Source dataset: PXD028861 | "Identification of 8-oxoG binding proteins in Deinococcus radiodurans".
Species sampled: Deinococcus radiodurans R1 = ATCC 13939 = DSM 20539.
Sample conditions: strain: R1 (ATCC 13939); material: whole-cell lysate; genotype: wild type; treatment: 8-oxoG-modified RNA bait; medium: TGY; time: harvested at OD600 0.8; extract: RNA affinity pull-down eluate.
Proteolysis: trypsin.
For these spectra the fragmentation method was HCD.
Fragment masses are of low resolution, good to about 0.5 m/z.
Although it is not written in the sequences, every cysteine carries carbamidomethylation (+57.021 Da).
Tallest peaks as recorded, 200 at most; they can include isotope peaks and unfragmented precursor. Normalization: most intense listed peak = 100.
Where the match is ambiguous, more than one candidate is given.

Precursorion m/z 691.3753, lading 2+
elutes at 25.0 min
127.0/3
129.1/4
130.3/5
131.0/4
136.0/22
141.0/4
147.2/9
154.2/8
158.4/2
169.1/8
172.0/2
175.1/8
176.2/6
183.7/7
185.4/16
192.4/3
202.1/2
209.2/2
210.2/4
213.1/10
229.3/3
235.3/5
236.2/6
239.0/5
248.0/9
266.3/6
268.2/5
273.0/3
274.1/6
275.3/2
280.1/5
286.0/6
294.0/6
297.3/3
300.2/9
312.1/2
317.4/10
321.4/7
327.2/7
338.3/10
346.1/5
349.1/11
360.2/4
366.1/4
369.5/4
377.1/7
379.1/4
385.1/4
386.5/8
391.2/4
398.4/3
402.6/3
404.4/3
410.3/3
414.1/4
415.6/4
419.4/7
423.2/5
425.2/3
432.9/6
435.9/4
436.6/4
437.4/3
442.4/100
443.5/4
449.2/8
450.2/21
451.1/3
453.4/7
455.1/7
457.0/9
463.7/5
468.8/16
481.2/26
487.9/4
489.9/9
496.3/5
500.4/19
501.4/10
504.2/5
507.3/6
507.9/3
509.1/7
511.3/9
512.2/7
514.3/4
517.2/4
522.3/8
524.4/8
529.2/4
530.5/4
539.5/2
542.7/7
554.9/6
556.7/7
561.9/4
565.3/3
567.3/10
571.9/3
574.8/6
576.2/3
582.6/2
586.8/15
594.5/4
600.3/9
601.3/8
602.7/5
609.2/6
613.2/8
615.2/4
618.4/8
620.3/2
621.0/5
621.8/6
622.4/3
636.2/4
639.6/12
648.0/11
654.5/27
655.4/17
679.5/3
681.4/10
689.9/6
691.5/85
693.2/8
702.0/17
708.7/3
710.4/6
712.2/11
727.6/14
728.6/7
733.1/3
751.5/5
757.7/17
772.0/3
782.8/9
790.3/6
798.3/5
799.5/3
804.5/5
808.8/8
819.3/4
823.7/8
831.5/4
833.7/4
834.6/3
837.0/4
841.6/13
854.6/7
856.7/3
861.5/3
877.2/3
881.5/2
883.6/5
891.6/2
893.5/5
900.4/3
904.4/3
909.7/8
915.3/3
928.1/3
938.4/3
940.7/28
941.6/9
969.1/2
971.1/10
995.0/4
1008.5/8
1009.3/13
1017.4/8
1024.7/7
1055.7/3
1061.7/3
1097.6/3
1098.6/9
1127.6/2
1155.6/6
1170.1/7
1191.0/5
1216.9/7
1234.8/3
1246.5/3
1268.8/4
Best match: IVNSDAKPDPAVR
Confidence in the match: 99%
Other candidates: none in contention
Modified residues: none
Calculated mass: 1380.7361 Da
Intensity explained: 18%
Bond coverage: 7 of 12
Protein's organism: Deinococcus radiodurans
Matched peaks:
- 175.1: y1
- 442.4: y4
- 654.5: y6
- 782.8: y7
- 1055.7: y10
- 1268.8: y12
- 213.1: b2
- 600.3: b6
- 940.7: b9
- 158.4: y1-NH3
- 539.5: y5-H2O
- 511.3: b5-H2O
- 185.4: a2
- 443.5: y4 M+1
- 941.6: b9 M+1